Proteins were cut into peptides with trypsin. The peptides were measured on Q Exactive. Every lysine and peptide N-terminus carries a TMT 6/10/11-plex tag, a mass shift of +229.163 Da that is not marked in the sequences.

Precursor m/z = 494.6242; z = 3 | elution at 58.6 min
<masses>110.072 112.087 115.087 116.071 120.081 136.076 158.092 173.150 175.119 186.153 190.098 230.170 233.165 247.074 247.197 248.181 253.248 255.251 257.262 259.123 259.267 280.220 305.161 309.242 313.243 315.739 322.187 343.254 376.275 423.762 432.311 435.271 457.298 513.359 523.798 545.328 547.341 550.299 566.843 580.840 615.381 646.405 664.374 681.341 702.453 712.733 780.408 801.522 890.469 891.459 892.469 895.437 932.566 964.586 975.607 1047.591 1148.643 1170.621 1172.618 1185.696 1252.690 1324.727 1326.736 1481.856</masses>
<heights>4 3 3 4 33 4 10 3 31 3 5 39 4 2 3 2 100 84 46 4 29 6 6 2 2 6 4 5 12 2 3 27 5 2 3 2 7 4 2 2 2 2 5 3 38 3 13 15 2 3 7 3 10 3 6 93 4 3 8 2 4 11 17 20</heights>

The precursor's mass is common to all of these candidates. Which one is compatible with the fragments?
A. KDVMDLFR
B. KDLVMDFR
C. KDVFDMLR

Answer: A (KDVMDLFR). Matching b and y ions: 12 for A, 6 for B and 6 for C.

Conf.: confident
Labelled peaks:
y1 175.12
y2 322.19
y3 435.27
y4 550.30
y5 681.34
y6 780.41
y7 895.44
b2 702.45
b3 801.52
b4 932.57
b5 1047.59
b6++ 580.84
y1-NH3 158.09
y2-NH3 305.16
parent 1481.86
immonium R-NH3 112.09
immonium F 120.08
intact tag 230.17